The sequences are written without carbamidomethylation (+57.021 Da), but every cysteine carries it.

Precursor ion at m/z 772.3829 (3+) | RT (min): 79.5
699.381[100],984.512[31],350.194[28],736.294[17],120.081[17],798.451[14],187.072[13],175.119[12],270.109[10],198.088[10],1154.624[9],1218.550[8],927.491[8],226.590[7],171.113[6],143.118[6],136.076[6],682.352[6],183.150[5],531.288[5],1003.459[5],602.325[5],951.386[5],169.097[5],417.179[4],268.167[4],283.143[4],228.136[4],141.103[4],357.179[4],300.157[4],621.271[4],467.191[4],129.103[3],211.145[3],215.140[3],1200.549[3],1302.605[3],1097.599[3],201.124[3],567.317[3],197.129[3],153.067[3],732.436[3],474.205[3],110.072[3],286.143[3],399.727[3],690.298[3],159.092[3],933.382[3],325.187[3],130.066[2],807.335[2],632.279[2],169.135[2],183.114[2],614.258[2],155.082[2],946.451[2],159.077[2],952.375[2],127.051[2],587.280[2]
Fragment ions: 120.081 imm(F); 127.051 b(2)-H2O; 141.103 int. AP-CO; 143.118 int. LG-CO; 155.082 int. PG; 159.077 int. SA; 169.097 int. AP; 169.135 int. VP-CO; 171.113 int. LG; 175.119 y(1); 183.150 int. PL-CO; 187.072 int. GE; 197.129 int. VP; 198.088 b(3)-H2O; 211.145 int. PL; 228.136 int. NL; 268.167 int. PLG; 270.109 int. PGD; 283.143 int. PAN; 286.143 int. GEV; 300.157 int. LGE; 350.194 y(6)++; 357.179 int. NLE; 399.727 y(7)++; 417.179 int. PGDF; 467.191 b(6)-H2O; 531.288 y(4); 567.317 int. PLGLGE; 602.325 y(5); 614.258 b(7)-H2O; 621.271 int. PGDFGF; 682.352 y(6)-NH3; 699.381 y(6); 798.451 y(7); 927.491 y(8); 933.382 b(10)-H2O; 951.386 b(10); 984.512 y(9); 1097.599 y(10); 1154.624 y(11); 1200.549 b(13)-H2O; 1218.550 b(13)
Candidate peptides:
  GSAPGDFGFDPLGLGEVPANLER: 0.99
Modified residues: none
Chemical formula: C103H155N27O34
Theoretical neutral mass: 2314.1230 Da
Precursor mass error: +1.7 ppm
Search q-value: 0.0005
From protein: Chlorophyll a-b binding protein 6, chloroplastic (LHCA1, Q01667)
Protein positions: 60-82
Organism: Arabidopsis thaliana
Peptide ends: one end was not made by the enzyme

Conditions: The analysed material came from Arabidopsis thaliana. The sample: strain: Col-0; genotype: wild type; treatment: 15N metabolic labelling. Cleaved with trypsin. The spectra come from Orbitrap Exploris 240, and fragmentation was by HCD.